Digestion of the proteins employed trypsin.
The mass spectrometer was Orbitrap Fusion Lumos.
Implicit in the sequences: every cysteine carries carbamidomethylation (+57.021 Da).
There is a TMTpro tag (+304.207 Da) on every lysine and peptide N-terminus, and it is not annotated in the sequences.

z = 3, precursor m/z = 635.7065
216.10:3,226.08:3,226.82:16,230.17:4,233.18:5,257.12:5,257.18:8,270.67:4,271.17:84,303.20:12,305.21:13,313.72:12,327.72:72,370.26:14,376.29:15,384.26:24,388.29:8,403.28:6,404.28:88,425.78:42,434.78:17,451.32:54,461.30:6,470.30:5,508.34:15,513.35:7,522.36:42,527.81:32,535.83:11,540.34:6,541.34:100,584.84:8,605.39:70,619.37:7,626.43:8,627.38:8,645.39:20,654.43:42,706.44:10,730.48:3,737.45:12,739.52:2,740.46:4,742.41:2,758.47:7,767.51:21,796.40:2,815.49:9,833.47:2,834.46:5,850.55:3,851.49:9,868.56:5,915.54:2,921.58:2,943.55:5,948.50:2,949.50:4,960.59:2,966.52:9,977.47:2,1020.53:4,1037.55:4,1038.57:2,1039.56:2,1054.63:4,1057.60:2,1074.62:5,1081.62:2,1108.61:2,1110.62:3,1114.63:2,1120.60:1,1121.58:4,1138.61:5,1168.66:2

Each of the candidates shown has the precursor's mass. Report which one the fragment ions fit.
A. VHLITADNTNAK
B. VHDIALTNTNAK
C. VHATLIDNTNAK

Best fit: A

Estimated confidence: 0.99
Fragment ions:
541.34 b2
404.28 b1
271.17 b2++
327.72 b3++
451.32 y1
654.43 b3
425.78 b5-H2O++
522.36 y2
527.81 b7++
384.26 b4++
767.51 b4
434.78 b5++
376.29 a1
305.21 cleaved tag
737.45 y4
851.49 y5
966.52 y6
626.43 a3
584.84 b8++
513.35 a2
619.37 y3-NH3
461.30 b6-H2O++
1138.61 y8
834.46 y5-NH3
868.56 b5
470.30 b6++
1020.53 y7-NH3
1054.63 b7
1037.55 y7
1121.58 y8-NH3
949.50 y6-NH3
216.10 int. NT
850.55 b5-H2O
739.52 a4
742.41 y11-H2O++
1168.66 b8
948.50 y6-H2O
921.58 b6-H2O
1120.60 y8-H2O